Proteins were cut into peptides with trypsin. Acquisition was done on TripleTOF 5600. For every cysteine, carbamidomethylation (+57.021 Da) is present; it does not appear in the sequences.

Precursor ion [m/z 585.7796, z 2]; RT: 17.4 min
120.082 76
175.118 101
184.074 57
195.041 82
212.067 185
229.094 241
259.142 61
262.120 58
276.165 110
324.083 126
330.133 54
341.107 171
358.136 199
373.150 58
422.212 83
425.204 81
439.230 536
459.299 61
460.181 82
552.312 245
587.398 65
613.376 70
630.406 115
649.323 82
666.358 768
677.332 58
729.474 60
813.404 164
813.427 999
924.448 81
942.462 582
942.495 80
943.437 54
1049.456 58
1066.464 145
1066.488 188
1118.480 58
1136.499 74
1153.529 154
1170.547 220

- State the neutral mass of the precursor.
  Result 1169.545 Da; calc: (m/z − 1.00728) × 2.

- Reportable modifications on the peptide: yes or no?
  No modification to report.

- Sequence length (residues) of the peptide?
  Its length is 9 residues.

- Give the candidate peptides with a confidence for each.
  NNEFNIYTR (prob. 0.99)

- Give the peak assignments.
  y_1 at 175.118; y_2 at 276.165; y_3 at 439.230; y_4 at 552.312; y_5 at 666.358; y_6 at 813.427; y_7 at 942.462; b_2 at 229.094; b_3 at 358.136; y_2-NH3 at 259.142; y_5-NH3 at 649.323; y_7-H2O at 924.448; b_2-NH3 at 212.067; b_3-NH3 at 341.107; prec at 1170.547; int(FN) at 262.120; imm F at 120.082

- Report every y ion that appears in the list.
  y1, y2, y3, y4, y5, y6 and y7.